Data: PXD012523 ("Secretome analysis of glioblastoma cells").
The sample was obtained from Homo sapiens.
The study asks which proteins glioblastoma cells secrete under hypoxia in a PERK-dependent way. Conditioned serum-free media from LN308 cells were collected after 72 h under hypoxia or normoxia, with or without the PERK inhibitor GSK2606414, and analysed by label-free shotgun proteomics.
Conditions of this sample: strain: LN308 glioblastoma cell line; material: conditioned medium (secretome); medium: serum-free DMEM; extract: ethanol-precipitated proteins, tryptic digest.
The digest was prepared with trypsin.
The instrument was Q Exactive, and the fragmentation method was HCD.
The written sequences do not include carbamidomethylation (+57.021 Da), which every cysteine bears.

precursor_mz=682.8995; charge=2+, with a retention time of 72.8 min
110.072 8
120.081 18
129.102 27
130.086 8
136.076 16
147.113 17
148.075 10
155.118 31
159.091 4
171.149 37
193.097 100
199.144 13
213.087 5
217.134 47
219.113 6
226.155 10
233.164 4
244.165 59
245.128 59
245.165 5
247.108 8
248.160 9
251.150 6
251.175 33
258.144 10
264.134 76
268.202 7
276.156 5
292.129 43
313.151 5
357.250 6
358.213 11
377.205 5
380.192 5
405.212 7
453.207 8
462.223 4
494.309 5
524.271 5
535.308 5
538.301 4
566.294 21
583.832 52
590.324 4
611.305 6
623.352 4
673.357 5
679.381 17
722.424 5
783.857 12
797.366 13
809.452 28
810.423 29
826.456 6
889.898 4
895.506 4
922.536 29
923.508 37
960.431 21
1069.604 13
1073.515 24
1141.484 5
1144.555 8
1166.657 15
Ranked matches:
  VVPFISVEHIPK | confident
Elemental formula: C66H105N15O16
Theoretical neutral mass: 1363.7864 Da
Intensity explained: 36%
Bonds covered: 10 of 11
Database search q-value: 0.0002
Protein: Isoform 2 of GDNF family receptor alpha-1 (GFRA1, P56159-2)
Residues: 134-145
Stretches of unproven order: none
What each peak is:
* 244.17 = y2
* 583.83 = y10^2
* 171.15 = a2
* 922.54 = y8
* 809.45 = y7
* 129.10 = y1-H2O
* 120.08 = imm(F)
* 147.11 = y1
* 1166.66 = y10
* 1069.60 = y9
* 199.14 = b2
* 358.21 = int(PFI)
* 226.16 = y2-H2O
* 110.07 = imm(H)
* 130.09 = y1-NH3
* 453.21 = int(SVEH)
* 268.20 = a3
* 357.25 = y3
* 535.31 = y9^2
* 673.36 = int(PFISVE)
* 380.19 = int(EHI)
* 494.31 = y4
* 722.42 = y6
* 623.35 = y5